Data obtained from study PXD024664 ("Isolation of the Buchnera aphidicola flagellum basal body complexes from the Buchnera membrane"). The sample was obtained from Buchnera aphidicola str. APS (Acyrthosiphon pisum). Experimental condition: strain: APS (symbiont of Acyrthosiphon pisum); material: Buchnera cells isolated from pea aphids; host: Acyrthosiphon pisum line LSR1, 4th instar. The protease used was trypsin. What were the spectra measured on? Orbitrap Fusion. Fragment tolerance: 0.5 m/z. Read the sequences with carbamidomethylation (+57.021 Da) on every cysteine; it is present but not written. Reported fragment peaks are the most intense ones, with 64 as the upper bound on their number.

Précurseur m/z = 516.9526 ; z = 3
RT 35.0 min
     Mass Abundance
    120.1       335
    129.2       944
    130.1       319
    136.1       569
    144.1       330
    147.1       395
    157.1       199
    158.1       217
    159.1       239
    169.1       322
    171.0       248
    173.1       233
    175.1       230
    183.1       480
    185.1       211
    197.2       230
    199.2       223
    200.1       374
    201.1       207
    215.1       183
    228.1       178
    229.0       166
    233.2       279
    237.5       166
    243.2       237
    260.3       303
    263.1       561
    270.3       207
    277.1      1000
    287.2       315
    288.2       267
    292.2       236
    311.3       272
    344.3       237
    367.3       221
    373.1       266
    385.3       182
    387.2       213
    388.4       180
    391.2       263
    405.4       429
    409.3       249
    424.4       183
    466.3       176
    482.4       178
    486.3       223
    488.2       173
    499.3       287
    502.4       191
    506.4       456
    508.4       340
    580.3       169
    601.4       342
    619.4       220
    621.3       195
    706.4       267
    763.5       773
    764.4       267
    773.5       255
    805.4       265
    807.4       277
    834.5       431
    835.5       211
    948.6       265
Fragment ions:
147.1 y1
260.3 y2
391.2 y3
506.4 y4
619.4 y5
706.4 y6
763.5 y7
834.5 y8
948.6 y9
292.2 b2
405.4 b3
502.4 b4
601.4 b5
129.2 y1-H2O
243.2 y2-NH3
136.1 imm Y
764.4 y7 isotope
835.5 y8 isotope
ID: YKIPVNAGSLDMLK [99%]
Modified residues: none; Precursor mass error: -1.4 ppm; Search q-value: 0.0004